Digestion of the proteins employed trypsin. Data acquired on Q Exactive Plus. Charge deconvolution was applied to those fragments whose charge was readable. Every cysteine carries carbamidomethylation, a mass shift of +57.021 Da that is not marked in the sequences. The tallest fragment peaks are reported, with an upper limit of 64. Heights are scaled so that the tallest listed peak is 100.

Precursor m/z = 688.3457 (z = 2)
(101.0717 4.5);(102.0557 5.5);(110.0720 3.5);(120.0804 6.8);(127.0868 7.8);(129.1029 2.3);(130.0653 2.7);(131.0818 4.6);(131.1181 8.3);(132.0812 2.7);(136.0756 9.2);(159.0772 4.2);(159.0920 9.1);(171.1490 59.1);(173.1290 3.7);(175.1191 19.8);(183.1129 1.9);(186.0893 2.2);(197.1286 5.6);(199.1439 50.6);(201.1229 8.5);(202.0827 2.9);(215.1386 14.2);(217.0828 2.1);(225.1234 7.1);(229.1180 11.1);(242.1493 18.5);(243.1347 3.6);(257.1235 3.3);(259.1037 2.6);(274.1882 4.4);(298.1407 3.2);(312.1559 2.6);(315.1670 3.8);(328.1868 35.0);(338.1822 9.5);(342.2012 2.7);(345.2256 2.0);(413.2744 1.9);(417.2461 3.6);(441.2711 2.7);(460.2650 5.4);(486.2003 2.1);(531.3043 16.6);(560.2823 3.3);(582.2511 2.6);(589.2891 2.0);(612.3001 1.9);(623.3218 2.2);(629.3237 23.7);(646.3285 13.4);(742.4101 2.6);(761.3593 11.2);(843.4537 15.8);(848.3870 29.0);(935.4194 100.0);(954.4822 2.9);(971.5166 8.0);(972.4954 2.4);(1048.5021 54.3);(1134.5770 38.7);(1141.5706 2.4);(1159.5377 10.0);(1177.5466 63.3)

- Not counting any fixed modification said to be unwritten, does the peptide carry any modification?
  The answer is no.

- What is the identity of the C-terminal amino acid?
  It is arginine (R).

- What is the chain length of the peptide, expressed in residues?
  12 amino acid residues.

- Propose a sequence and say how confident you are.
  VVEISSDDAWVR 99%

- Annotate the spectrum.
  935.4194,y(8)
1177.5466,y(10)
171.1490,a(2)
1048.5021,y(9)
199.1439,b(2)
328.1868,b(3)
848.3870,y(7)
175.1191,y(1)
531.3043,y(4)
215.1386,int EI-CO
646.3285,y(5)
761.3593,y(6)
229.1180,int VE
1159.5377,y(10)-H2O
159.0920,immonium W
201.1229,int IS
225.1234,int EI-H2O
102.0557,immonium E
460.2650,y(3)
274.1882,y(2)
173.1290,int IS-CO
243.1347,int EI
441.2711,b(4)
342.2012,int VEI
413.2744,a(4)
183.1129,int IS-H2O

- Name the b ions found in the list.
  b2, b3 and b4.

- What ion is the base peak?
  Peak m/z 935.4194 -> y(8): the last 8 residues (SSDDAWVR), charge 1+.